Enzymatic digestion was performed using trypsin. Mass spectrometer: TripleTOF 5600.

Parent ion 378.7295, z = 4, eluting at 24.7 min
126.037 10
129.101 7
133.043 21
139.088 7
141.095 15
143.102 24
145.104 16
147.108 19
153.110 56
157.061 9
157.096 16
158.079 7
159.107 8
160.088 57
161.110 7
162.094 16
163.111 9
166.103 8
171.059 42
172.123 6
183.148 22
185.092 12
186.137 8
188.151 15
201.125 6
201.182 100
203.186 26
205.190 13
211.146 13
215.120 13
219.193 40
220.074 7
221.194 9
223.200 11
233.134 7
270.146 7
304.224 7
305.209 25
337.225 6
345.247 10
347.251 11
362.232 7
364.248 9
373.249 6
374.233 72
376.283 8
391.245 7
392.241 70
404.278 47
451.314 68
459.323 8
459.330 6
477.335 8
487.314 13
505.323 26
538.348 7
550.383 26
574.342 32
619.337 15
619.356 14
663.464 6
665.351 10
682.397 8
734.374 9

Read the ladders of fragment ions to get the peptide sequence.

Converting the precursor at m/z 378.7295 (4+) to neutral mass gives 1510.889 Da.

We read the y series from the C-terminus, starting from water plus a proton (19.018):
y1 451.314: +432.296 = K(+304.21)
y2 550.383: +99.069 = V
y3 663.464: +113.081 = L/I
From the last y ion up to MH+: 848.43 = a gap (residues unknown)

Here is the b series, read from the N-terminus and starting from a proton (1.007):
b1 392.241: +391.234 = S with the terminal +304.21
b2 505.323: +113.082 = L/I
b3 665.351: +160.028 = C(+57.02)

Across the two ladders, b 665.351 to the complement of y 663.464: 184.09 = maybe P + S; order not shown

That gives [+304.2054]-SLC[+57.0215]<184.09>LVK[+304.2054]; these steps do not settle the rest. Leu and Ile weigh the same, so both are written L.

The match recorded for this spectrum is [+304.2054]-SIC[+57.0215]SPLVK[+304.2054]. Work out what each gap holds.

SP weighs 184.085, for the gap of 184.09.
Calculated mass 1510.900 Da; observed 1510.889 Da.

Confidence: 0.99
Marked peaks: 133.043 is immonium C(cam) | 305.209 is whole tag | 364.248 is a1 | 392.241 is b1 | 451.314 is y1 | 487.314 is b2-H2O | 505.323 is b2 | 550.383 is y2 | 663.464 is y3 | 665.351 is b3 | 734.374 is b4-H2O